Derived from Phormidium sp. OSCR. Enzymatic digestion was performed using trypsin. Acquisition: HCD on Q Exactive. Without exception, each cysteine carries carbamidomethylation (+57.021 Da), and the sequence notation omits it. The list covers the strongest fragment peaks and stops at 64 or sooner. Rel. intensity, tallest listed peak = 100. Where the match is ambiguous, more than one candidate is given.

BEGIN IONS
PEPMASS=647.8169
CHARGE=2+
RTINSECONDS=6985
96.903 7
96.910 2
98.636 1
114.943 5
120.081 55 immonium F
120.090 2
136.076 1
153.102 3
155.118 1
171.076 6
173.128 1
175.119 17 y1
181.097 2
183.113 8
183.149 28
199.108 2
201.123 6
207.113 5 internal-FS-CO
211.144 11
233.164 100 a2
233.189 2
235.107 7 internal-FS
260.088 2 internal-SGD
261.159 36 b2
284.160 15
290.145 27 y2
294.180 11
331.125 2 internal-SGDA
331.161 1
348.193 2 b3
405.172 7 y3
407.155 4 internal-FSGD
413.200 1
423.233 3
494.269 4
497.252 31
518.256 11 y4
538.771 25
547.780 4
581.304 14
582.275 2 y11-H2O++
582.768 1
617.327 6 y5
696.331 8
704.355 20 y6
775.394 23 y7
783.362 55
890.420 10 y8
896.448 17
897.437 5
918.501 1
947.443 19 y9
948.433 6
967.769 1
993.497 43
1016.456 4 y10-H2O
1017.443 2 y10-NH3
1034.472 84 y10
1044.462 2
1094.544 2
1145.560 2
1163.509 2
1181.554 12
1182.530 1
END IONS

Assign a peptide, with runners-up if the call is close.
IFSGDASVLDDR - 0.99

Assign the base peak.
m/z 233.164 is due to a2, that is, the first 2 residues (IF), charge 1+, minus CO.

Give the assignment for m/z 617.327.
The peak at m/z 617.327 is assigned to y5, which represents the last 5 residues (VLDDR), charge 1+.